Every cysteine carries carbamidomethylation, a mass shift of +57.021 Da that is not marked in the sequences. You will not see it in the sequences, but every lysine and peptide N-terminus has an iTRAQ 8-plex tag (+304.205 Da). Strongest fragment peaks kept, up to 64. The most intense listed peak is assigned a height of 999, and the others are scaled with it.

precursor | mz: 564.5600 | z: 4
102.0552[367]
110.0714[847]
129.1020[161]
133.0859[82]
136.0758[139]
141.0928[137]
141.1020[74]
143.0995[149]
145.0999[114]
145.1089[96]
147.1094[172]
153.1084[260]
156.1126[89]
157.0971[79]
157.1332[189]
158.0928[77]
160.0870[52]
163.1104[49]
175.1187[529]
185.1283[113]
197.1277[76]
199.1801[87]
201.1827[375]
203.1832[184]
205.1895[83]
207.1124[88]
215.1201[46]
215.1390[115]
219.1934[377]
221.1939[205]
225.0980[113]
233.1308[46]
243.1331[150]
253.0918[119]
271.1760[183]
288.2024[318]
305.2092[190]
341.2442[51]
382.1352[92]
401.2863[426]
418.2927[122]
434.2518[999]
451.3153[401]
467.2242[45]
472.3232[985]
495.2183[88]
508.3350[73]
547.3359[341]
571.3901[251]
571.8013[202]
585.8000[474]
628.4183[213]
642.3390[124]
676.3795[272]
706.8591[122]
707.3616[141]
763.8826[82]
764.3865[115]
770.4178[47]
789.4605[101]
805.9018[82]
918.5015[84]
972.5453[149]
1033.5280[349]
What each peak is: imm. E 102.0552; imm. H 110.0714; int. GV-CO 129.1020; int. GV 157.0971; int. AL-CO 157.1332; y1-NH3 158.0928; y1 175.1187; int. AL 185.1283; int. IE-CO 215.1390; int. DH-CO 225.0980; int. IE 243.1331; int. DH 253.0918; y2-NH3 271.1760; y2 288.2024; tag ion 305.2092; int. EDH 382.1352; y3 401.2863; b1 434.2518; y4 472.3232; int. LEDH 495.2183; b2 547.3359; y5 571.3901; b7++ 585.8000; y6 628.4183; b8++ 642.3390; b3 676.3795; b9++ 706.8591; b9++ isotope 707.3616; b10++ 763.8826; b10++ isotope 764.3865; b4 789.4605; b11-NH3++ 805.9018; b5 918.5015; y9 972.5453; b6 1033.5280
Shortlist:
* EIELEDHIENTGVALIR	secure
Monoisotopic mass: 2254.2112 Da | Precursor mass error: -0.1 ppm | Cleavages seen: 16 of 16 | Neutral mass: 2254.211 Da

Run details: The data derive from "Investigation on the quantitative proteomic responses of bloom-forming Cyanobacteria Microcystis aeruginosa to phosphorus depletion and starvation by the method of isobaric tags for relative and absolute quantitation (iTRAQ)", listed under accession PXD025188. The origin of the sample is Microcystis aeruginosa. The sample: strain: FACHB-905; material: cells; medium: BG-11 with varied phosphorus; time: 7 days; mixed conditions: phosphorus 5.4 mg/L (2 replicates), 0.054 mg/L (3 replicates), 0 mg/L (3 replicates); fraction: SCX fraction 10. Cleavage enzyme: trypsin. Spectra were acquired by HCD fragmentation; the instrument was Q Exactive HF.